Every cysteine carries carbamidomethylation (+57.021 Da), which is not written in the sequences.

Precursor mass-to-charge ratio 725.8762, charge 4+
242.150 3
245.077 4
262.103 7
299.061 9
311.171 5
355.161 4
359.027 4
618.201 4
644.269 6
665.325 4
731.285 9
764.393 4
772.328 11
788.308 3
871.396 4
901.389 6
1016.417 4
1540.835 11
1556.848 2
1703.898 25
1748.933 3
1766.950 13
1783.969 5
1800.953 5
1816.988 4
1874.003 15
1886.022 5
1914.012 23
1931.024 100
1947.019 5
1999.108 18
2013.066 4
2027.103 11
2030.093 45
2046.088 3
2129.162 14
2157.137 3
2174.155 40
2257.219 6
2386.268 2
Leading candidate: IQCP[Oxidation]EQVVGGIYGVLNRKRGHVFEE
Confidence: tentative, 40%
Runners-up: none close
Measured neutral mass: 2899.476 Da
Explained peaks:
242.150	b2
644.269	b5
772.328	b6
871.396	b7
1540.835	y13
1703.898	y14
1816.988	y15
1874.003	y16
1914.012	y17-17
1931.024	y17
2013.066	y18-17
2030.093	y18
2129.162	y19
2257.219	y20
2386.268	y21

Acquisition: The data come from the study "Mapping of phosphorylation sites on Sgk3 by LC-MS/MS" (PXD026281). In terms of species, the sample is from Homo sapiens. The digest was prepared with Glu-C. Recorded on Q Exactive. The peak lists were processed by MaxQuant, which moves fragments of known charge to their 1+ m/z.